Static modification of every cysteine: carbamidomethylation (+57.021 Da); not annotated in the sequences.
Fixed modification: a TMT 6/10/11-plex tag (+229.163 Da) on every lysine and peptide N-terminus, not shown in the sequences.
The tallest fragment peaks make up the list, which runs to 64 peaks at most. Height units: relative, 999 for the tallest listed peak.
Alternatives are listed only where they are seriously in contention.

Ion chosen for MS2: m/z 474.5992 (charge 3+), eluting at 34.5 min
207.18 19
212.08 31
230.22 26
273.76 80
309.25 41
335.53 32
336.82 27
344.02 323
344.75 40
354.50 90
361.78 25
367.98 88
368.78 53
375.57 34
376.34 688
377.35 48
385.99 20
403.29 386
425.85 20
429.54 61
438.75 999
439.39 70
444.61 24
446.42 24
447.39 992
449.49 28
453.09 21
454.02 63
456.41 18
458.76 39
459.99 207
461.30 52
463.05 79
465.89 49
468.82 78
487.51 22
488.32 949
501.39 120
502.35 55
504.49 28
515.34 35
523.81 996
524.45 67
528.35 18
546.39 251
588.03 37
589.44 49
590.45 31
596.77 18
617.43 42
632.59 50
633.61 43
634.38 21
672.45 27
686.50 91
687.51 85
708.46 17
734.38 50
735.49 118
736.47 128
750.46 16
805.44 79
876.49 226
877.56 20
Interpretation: SCDAAAAVAK
Conf.: confident
Also possible: none found
Elemental formula: C54[13C]8H106N14[15N]2O19S; Monoisotopic mass: 1420.7750 Da; Share of listed intensity explained: 69%; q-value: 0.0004; Protein match: CDK2-associated and cullin domain-containing protein 1 (CACUL1, Q86Y37); Position in protein: 93-102; Species: Homo sapiens; Precursor neutral mass: 1420.776 Da; Order taken from the database: S1-A5
Marked peaks: y3++ 273.76, y5++ 344.75, b5++ 367.98, y1 376.34, y1 iso1 377.35, b6++ 403.29, b7++ 438.75, y2 447.39, b8++ 488.32, b9++ 523.81, y3 546.39, y4 617.43, b5 734.38, b6 805.44, b7 876.49, b7 iso1 877.56

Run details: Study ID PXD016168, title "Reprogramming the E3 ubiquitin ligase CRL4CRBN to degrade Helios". Sample species: Homo sapiens. Sample conditions: run type: fraction series; strain: Jurkat; material: cells; health: T-cell acute lymphoblastic leukemia cell line; time: 4 hours; tmt channels: vehicle (DMSO) x3, ALV1 1 µM, ALV2 1 µM; fraction: 23. Protein digestion was performed with trypsin. For these measurements the instrument was Orbitrap Fusion Lumos and fragmentation was done by CID. MS2 resolution: low (0.5 m/z tolerance).